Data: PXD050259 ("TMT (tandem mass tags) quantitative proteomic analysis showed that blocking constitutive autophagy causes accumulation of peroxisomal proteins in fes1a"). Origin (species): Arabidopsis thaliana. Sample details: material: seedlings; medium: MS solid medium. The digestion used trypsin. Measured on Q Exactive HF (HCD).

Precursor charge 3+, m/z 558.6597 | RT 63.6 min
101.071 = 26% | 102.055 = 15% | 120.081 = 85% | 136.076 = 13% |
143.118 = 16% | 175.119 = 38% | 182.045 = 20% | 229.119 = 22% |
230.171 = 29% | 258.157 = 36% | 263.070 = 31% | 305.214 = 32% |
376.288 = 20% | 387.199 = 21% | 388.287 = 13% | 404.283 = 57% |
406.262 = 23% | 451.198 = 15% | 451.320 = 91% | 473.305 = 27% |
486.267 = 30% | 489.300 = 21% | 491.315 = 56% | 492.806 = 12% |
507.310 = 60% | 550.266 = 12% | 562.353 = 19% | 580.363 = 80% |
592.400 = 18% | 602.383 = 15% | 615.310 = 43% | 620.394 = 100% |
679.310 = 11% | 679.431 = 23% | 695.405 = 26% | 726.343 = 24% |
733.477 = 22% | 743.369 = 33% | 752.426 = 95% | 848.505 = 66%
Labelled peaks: 451.320 y1, 580.363 y2, 679.431 y3, 406.262 b1, 507.310 b2, 620.394 b3, 733.477 b4, 848.505 b5, 562.353 y2-H2O, 489.300 b2-H2O, 602.383 b3-H2O, 592.400 a3, 102.055 imm(E), 305.214 intact tag
First choice: (+304.21)-TTLLDM(+15.99)VEK(+304.21) (99%)
Precursor mass error: +0.4 ppm | Matched intensity: 42% | Bond coverage: 8 of 8 | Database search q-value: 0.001 | Measured neutral mass: 1672.957 Da | Residues whose order the peaks leave open: none